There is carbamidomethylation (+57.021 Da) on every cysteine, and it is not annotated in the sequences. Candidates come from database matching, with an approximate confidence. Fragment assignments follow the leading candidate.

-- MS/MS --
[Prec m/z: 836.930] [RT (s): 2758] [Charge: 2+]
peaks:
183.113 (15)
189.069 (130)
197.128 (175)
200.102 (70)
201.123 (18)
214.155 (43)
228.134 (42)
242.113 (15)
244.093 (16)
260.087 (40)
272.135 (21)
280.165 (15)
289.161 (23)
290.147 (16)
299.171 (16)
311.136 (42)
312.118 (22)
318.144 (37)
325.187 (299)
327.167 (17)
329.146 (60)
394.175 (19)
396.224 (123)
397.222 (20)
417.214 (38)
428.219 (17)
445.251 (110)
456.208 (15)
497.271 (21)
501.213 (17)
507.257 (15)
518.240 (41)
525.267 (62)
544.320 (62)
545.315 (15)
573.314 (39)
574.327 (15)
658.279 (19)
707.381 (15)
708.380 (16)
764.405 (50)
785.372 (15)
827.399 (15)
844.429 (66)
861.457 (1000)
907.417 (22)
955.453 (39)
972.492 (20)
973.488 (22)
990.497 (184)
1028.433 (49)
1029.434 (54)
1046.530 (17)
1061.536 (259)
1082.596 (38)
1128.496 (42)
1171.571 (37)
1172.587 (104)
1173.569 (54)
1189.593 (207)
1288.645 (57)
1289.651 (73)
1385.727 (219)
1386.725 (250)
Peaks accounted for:
y2 289.161
y4 445.251
y5 544.320
y6 707.381
y7 764.405
y8 861.457
y9 990.497
y10 1061.536
y11 1189.593
y13 1385.727
b2 189.069
y2-NH3 272.135
y8-NH3 844.429
y9-H2O 972.492
int. VP 197.128
int. QA 200.102
int. VQ 228.134
int. VQA 299.171
int. QAE-H2O 311.136
int. PGY 318.144
int. PVQ 325.187
int. QAE 329.146
int. PVQA 396.224
int. PGYV 417.214
int. PVQAE 525.267
y9-H2O isotope 973.488
y13 isotope 1386.725
ID: GMVPVQAEPGYVGVNR
Chance of being right: 0.99
Formula: C73H117N21O22S
Theoretical neutral mass: 1671.8403 Da
Explained intensity: 77%
Backbone bonds with an ion: 11 of 15
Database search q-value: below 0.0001
Protein: Flagellar radial spoke protein (LMXM_13_0430, E9AP67)
Protein's organism: Leishmania mexicana
Observed mass: 1671.845 Da

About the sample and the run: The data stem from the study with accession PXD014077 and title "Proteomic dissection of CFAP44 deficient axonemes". The sample is from Leishmania mexicana MHOM/GT/2001/U1103. Experimental condition: strain: MHOM/GT/2001/U1103 Cas9 T7; material: flagellar skeletons (axonemes) of promastigotes; genotype: parental (Cas9 T7); extract: detergent- and salt-insoluble flagellar skeleton fraction. The proteins underwent trypsin digestion. Instrument used: Q Exactive. Fragmentation used: HCD.